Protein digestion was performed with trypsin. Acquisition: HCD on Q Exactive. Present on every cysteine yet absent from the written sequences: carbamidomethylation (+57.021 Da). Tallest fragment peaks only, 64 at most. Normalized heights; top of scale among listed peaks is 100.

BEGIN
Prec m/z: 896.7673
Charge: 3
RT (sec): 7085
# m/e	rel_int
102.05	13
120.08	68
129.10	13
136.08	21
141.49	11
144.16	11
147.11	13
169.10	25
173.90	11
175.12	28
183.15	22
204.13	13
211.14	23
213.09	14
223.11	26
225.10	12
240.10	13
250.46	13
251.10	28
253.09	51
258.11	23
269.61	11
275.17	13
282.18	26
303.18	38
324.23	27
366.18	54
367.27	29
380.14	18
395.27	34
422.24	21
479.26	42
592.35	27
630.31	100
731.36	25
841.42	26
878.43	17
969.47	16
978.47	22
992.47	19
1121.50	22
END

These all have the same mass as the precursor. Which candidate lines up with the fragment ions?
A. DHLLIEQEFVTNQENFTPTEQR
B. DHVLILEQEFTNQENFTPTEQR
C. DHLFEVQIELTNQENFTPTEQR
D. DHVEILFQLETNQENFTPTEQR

Candidate A. Matched b and y ion counts: 12 for A, 8 for B, 9 for C and 8 for D.

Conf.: near certain
Peaks accounted for: immonium E at 102.05, immonium F at 120.08, y1 at 175.12, a2 at 225.10, b2 at 253.09, int EQ at 258.11, y2 at 303.18, b3 at 366.18, b4 at 479.26, b5 at 592.35, y5 at 630.31, y6 at 731.36, y7 at 878.43, b8 at 978.47, y8 at 992.47, y9 at 1121.50